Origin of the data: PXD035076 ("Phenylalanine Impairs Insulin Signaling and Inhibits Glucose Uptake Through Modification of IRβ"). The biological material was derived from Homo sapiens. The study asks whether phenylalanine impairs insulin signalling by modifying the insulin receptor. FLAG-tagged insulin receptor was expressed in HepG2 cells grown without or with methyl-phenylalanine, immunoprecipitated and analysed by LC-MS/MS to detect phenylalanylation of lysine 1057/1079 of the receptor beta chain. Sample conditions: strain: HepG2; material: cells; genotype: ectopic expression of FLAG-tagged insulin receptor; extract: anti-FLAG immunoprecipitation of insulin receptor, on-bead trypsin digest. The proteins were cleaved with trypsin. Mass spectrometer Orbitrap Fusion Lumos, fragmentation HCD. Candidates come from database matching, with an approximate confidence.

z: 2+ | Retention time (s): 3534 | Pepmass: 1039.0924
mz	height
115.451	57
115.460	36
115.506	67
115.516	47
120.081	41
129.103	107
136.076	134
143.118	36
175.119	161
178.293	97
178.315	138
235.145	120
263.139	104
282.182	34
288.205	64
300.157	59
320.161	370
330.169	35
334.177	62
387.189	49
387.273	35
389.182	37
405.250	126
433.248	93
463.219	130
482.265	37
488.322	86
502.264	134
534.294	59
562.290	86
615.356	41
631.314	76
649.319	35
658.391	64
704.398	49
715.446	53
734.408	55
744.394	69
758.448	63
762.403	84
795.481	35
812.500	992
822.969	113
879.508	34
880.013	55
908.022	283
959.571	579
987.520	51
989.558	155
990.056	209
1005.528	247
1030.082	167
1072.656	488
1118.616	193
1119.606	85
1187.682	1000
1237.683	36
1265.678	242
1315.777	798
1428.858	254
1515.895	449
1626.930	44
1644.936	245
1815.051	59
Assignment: VYGLESLKDLFPNLTVIR
Probability: 99%
Modified residues: none | Chemical formula: C97H157N23O27 | Calculated mass: 2076.1619 Da | Error: +4.0 ppm | Bonds covered: 16 of 17 | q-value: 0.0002 | Taxon: Homo sapiens | Order taken from the database: N13-L14
Annotated peaks:
1187.682 y10
812.500 y7
1315.777 y11
959.571 y8
1072.656 y9
1515.895 y13
320.161 b3
908.022 y16^2
1428.858 y12
1005.528 b9
1644.936 y14
1265.678 b11
990.056 y17^2+i
1118.616 b10
1030.082 precursor-H2O^2
175.119 y1
989.558 y17^2
136.076 immonium Y
463.219 internal-YGLE
405.250 a4
235.145 a2
822.969 y14^2
263.139 b2
433.248 b4
488.322 y4
562.290 b5
762.403 b7
631.314 b6-H2O
744.394 b7-H2O
658.391 y11^2
288.205 y2
758.448 y13^2
334.177 internal-YGL
534.294 a5
1815.051 y16
300.157 internal-GLE
880.013 y15^2+i
734.408 a7
715.446 y6
987.520 b9-H2O
387.189 internal-GLES
1626.930 y14-H2O
120.081 immonium F
1237.683 a11
795.481 y7-NH3
330.169 internal-LES
649.319 b6
387.273 y3
879.508 y15^2